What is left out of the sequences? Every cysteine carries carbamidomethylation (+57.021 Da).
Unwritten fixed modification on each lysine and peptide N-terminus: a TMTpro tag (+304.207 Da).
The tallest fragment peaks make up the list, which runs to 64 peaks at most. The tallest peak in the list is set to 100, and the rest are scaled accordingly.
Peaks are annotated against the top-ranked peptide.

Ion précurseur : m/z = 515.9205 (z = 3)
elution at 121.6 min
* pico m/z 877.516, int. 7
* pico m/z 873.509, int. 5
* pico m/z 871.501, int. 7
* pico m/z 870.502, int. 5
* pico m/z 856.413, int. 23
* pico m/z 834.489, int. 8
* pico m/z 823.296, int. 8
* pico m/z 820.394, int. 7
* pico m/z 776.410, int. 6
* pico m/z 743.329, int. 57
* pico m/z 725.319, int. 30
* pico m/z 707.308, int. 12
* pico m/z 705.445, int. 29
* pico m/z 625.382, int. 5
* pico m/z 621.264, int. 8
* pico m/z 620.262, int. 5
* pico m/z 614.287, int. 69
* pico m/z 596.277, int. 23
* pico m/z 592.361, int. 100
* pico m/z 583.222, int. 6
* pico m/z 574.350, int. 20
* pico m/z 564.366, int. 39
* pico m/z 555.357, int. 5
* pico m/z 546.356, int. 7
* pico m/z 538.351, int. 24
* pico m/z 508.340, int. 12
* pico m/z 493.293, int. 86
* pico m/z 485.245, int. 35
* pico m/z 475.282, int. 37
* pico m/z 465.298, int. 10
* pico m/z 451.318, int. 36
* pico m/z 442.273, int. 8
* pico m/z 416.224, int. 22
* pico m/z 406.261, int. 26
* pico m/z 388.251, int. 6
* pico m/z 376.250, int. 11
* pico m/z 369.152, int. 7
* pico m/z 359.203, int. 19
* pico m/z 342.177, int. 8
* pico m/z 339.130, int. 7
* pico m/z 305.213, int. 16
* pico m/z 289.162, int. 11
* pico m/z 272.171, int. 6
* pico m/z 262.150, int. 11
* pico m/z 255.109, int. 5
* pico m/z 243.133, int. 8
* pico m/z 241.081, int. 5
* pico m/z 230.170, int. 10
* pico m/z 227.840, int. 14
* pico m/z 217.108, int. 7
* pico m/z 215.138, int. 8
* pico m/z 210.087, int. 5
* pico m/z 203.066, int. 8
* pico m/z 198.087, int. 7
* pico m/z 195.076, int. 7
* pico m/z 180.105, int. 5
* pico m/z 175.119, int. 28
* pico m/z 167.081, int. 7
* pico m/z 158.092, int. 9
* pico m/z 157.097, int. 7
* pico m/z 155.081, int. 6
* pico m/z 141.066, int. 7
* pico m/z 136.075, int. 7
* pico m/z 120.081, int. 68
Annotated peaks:
175.12 → y1
262.15 → y2
359.20 → y3
180.11 → y3 2+
416.22 → y4
583.22 → y5
406.26 → b1
493.29 → b2
592.36 → b3
705.45 → b4
834.49 → b5
158.09 → y1-NH3
342.18 → y3-NH3
485.25 → y5-H3PO4
614.29 → y6-H3PO4
743.33 → y7-H3PO4
823.30 → y7-H2O
856.41 → y8-H3PO4
475.28 → b2-H2O
574.35 → b3-H2O
465.30 → a2
564.37 → a3
155.08 → internal GP
215.14 → internal LE-CO
243.13 → internal LE
305.21 → intact tag
First choice: TSVLEES(+79.97)GPSR (very strong, 99%)
Formula: C55[13C]7H106N15[15N]2O26P
Monoisotopic mass: 1544.7408 Da
Precursor error: -0.7 ppm
Intensity explained: 62%
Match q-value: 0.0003
Source protein: Centromere protein C (CENPC, Q03188)
Position in protein: 678-688
Protein's organism: Homo sapiens
Neutral mass: 1544.740 Da
Stretches of unproven order: none

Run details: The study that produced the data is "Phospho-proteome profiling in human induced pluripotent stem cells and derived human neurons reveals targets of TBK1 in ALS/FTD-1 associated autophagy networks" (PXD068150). Material from Homo sapiens was analysed. Sample details: method: TMTpro 18-plex, Orbitrap HCD MS2. The peptides come from proteins digested with trypsin. Fragmentation used: HCD.